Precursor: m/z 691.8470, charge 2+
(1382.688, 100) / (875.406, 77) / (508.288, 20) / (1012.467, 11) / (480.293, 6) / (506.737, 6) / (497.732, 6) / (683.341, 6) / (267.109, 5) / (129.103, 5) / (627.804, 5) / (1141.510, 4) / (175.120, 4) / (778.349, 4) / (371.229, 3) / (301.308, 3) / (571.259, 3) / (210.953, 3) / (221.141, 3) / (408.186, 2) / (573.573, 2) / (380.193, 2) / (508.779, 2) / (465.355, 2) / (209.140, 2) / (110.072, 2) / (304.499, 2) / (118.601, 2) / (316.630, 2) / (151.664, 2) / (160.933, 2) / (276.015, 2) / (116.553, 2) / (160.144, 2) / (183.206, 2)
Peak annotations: 110.072 is imm H, 175.120 is y1, 267.109 is internal-EH, 371.229 is b3, 380.193 is internal-LEH, 480.293 is a4, 497.732 is y9-H2O^2, 506.737 is y9^2, 508.288 is b4, 571.259 is y10^2, 627.804 is y11^2, 683.341 is p-NH3^2, 778.349 is y7, 875.406 is y8, 1012.467 is y9, 1141.510 is y10, 1382.688 is p
Best hit: KLEHPVTGC(cam)GER (99%)
PTMs: carbamidomethylation on C9
Theoretical neutral mass: 1381.6772 Da
Share of listed intensity explained: 87%
Cleavages seen: 6 of 11
Neutral mass: 1381.679 Da

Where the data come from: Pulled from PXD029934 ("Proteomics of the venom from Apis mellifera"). Organism: Apis mellifera. Protease for the digest: trypsin. The data come from Q Exactive HF-X.